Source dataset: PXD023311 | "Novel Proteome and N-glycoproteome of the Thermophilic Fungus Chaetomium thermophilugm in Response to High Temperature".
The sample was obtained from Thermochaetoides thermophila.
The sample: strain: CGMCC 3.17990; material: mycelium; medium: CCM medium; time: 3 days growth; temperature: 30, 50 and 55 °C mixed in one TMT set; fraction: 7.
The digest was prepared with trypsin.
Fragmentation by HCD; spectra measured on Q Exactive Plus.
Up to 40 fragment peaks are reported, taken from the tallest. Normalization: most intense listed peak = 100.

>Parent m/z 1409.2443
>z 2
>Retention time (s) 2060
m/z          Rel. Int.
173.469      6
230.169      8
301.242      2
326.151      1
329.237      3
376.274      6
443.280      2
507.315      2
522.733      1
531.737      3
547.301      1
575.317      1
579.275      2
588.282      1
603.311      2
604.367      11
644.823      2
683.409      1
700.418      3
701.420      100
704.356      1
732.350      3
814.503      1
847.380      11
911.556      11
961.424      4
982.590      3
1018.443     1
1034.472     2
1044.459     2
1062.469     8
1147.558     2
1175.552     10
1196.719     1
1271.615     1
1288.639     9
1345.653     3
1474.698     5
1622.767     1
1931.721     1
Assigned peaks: 230.169 = tag ion, 301.242 = a1, 326.151 = int. PPM, 329.237 = b1, 376.274 = y1, 443.280 = b2, 507.315 = y2, 575.317 = a3, 603.311 = b3, 604.367 = y3, 683.409 = y4-H2O, 701.420 = y4, 704.356 = a4, 732.350 = b4, 814.503 = y5, 847.380 = b5, 911.556 = y6, 961.424 = b6, 982.590 = y7, 1034.472 = a7, 1044.459 = b7-H2O, 1062.469 = b7, 1147.558 = a8, 1175.552 = b8, 1196.719 = y9, 1271.615 = b9-NH3, 1288.639 = b9, 1345.653 = b10, 1474.698 = b11
Candidates, best first:
1. (+229.16)-VNC(+57.02)EDNTLLGEFTLAPIPPMK(+229.16) (very strong, 99%)
Modified residues: a TMT 6/10/11-plex tag on the N-terminus, carbamidomethylation on C3 and a TMT 6/10/11-plex tag on K21 | Theoretical neutral mass: 2816.4858 Da | Precursor mass error: -4.2 ppm | Share of listed intensity explained: 90% | Cleavages seen: 19 of 20 | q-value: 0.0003 | Protein: Ribosome-associated molecular chaperone SSB1 (SSB1, G0SCU5) | Protein positions: 453-473 | Protein's organism: Chaetomium thermophilum | Order not fixed by the main ion series: T13-L14